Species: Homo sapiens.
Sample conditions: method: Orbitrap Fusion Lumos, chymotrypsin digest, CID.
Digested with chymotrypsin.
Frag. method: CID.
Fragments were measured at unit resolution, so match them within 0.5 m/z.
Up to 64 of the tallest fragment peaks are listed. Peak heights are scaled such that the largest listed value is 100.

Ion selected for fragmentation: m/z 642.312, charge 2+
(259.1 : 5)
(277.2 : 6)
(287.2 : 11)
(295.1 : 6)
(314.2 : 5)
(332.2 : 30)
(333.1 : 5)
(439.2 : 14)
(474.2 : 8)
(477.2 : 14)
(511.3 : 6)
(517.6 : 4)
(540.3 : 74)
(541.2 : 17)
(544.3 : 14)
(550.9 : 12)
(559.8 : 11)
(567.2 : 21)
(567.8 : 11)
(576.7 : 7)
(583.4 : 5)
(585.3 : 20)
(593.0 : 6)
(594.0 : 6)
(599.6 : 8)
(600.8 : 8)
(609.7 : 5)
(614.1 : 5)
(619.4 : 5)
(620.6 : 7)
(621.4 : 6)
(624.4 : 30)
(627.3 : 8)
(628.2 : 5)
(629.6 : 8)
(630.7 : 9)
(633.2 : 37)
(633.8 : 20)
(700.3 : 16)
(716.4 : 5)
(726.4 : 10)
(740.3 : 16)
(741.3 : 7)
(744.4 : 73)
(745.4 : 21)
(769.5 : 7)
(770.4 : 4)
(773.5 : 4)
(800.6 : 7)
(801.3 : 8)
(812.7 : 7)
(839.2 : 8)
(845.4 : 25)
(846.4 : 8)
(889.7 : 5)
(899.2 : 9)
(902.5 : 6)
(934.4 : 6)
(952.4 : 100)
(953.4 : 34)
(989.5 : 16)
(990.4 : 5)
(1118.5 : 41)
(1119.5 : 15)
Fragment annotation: 277.2: y2-H2O; 295.1: y2; 314.2: b3-H2O; 332.2: b3; 439.2: y4; 540.3: y5; 541.2: y5 M+1; 544.3: b5; 627.3: b6-H2O; 633.2: precursor-H2O^2+; 726.4: b7-H2O; 740.3: y7; 741.3: y7 M+1; 744.4: b7; 745.4: b7 M+1; 845.4: b8; 846.4: b8 M+1; 902.5: b9; 934.4: y9-H2O; 952.4: y9; 953.4: y9 M+1; 989.5: b10; 990.4: b10 M+1; 1118.5: b11; 1119.5: b11 M+1
Sequence: AIFPDTVTGSEF
How sure: very high
Formula: C59H86N12O20
Monoisotopic mass: 1282.6081 Da
Share of listed intensity explained: 63%
Protein: Ephrin type-A receptor 7 (EPHA7, Q15375)
Organism: Homo sapiens
Measured neutral mass: 1282.609 Da
Residues the ladder does not order: A1-F3, P4-D5, T6-V7